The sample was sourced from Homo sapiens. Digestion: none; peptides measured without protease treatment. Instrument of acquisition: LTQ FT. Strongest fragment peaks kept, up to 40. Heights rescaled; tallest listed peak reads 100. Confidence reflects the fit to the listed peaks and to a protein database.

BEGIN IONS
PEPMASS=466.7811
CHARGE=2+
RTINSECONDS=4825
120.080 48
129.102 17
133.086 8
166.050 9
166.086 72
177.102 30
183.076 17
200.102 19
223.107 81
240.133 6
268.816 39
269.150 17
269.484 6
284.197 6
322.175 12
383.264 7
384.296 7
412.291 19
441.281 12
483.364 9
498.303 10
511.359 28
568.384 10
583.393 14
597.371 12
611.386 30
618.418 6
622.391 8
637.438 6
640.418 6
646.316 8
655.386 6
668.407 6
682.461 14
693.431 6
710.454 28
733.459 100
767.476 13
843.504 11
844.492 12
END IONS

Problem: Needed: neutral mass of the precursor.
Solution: 931.548 Da [(m/z − 1.00728) × 2].

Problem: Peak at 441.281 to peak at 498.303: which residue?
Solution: Difference 57.022, in line with glycine (G) (residue mass 57.021).

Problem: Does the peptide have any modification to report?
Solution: Modifications to report: none.

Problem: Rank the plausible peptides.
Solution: AQKIGIVGF (prob. 0.99)

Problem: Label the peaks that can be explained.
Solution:
Imm-F: 120.08
y1: 166.09
b2-NH3: 183.08
b2: 200.10
y2: 223.11
IGI internal: 284.20
y3: 322.18
IGIV internal: 383.26
KIGI internal: 412.29
b4: 441.28
b5: 498.30
a6: 583.39
b6: 611.39
a7: 682.46
b7-NH3: 693.43
b7: 710.45
y7: 733.46
b8: 767.48
y8-NH3: 844.49

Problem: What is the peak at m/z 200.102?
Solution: The ion at m/z 200.102 is b2, corresponding to the first 2 residues (AQ), charge 1+.

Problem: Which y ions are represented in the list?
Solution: y1, y2, y3 and y7.

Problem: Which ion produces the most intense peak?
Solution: The ion y7 gives the peak at m/z 733.459; it corresponds to the last 7 residues (KIGIVGF), charge 1+.

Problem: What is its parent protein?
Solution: Carboxymethylenebutenolidase homolog (CMBL, Q96DG6), residues 123 to 131.